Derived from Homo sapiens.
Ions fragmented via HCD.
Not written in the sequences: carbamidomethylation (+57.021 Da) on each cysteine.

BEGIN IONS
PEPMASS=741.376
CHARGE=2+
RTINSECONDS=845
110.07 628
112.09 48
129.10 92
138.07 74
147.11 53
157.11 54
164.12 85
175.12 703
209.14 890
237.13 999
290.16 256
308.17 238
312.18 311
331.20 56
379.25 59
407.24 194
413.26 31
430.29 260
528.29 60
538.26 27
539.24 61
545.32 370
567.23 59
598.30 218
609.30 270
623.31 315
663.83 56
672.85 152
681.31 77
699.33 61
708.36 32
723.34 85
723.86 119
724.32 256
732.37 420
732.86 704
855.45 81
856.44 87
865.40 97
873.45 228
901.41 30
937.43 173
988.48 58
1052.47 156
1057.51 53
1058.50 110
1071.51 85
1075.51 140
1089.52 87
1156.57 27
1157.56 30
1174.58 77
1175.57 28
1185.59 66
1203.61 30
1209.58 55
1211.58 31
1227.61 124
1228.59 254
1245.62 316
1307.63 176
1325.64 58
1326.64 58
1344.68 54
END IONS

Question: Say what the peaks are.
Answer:
175.12  y1 +R
430.29  y3 +VR
545.32  y4 +D
873.45  y7 +VND
988.48  y8 +D
1075.51  y9 +S
538.26  y9(2+)
1174.58  y10 +V
1245.62  y11 +A
623.31  y11(2+)
1344.68  y12 +V
672.85  y12(2+)
237.13  b2 +HV
308.17  b3 +A
407.24  b4 +V
609.30  b6 +SD
708.36  b7 +V
937.43  b9 +ND
1052.47  b10 +D
1307.63  b12 +VR
157.11  y1-18
413.26  y3-17
528.29  y4-17
855.45  y7-18
856.44  y7-17
1057.51  y9-18
1156.57  y10-18
1157.56  y10-17
1227.61  y11-18
1228.59  y11-17
290.16  b3-18
209.14  a2
379.25  a4
732.37  precursor-18(2+)
732.86  precursor-17(2+)
110.07  imm(H)
112.09  imm(R-17)

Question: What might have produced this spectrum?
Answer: HVAVSDVNDDVRR 99%

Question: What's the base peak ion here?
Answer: The ion at m/z 237.13 is b2, corresponding to the first 2 residues (HV), charge 1+.

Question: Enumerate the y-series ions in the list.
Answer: y1, y3, y4, y7, y8, y9, y10, y11 and y12.

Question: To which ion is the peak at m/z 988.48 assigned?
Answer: The m/z 988.48 peak is y8, meaning the last 8 residues (DVNDDVRR), charge 1+.

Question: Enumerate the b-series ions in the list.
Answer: b2, b3, b4, b6, b7, b9, b10 and b12.